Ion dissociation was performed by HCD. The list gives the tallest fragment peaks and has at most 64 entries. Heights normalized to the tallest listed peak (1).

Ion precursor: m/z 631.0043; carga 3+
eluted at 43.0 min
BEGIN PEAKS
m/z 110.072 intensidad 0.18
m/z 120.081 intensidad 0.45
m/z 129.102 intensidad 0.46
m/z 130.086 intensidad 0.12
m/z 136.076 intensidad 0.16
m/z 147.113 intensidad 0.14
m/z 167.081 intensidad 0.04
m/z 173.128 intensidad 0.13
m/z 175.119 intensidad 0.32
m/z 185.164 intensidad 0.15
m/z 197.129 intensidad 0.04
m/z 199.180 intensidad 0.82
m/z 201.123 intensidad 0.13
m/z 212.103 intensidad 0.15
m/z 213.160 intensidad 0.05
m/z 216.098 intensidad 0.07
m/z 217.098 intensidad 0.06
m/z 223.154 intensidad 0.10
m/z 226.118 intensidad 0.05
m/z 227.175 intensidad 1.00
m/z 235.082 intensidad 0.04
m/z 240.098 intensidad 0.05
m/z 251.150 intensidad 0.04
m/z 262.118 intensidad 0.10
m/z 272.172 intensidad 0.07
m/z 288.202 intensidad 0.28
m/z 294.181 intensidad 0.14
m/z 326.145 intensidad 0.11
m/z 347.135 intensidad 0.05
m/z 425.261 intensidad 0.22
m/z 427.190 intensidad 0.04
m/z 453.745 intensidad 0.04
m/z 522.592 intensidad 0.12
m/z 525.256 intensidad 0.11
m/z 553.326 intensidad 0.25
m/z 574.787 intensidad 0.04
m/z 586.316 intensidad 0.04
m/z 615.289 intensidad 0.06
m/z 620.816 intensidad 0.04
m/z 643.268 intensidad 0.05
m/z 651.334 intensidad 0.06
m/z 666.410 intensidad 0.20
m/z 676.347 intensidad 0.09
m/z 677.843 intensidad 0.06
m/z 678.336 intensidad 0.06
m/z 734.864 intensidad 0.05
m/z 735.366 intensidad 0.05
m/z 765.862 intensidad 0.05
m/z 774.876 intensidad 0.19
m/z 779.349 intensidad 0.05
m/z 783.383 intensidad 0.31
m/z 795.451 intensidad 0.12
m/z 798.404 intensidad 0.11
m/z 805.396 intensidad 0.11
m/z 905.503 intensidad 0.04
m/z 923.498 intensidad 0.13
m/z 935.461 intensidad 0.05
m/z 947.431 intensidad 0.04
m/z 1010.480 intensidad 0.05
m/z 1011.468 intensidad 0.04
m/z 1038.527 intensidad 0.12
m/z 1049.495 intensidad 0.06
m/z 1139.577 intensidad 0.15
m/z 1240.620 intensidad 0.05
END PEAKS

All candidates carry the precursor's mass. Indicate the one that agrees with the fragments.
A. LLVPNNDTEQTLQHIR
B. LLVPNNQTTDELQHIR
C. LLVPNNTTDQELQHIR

C; LLVPNNTTDQELQHIR.

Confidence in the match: 0.99
Identified fragments: 110.072 [imm(H)] | 175.119 [y1] | 185.164 [int(LV-CO)] | 197.129 [int(VP)] | 199.180 [a2] | 212.103 [int(PN)] | 213.160 [int(LV)] | 216.098 [int(NT)] | 223.154 [int(HI-CO)] | 227.175 [b2] | 251.150 [int(HI)] | 288.202 [y2] | 326.145 [int(PNN)] | 425.261 [y3] | 427.190 [int(PNNT)] | 453.745 [y7-NH3^2] | 522.592 [y13^3] | 553.326 [y4] | 620.816 [y10^2] | 643.268 [int(PNNTTD)] | 666.410 [y5] | 677.843 [y11^2] | 734.864 [y12^2] | 735.366 [y12^2+i] | 774.876 [y13-NH3^2] | 783.383 [y13^2] | 795.451 [y6] | 905.503 [y7-H2O] | 923.498 [y7] | 1038.527 [y8] | 1139.577 [y9] | 1240.620 [y10]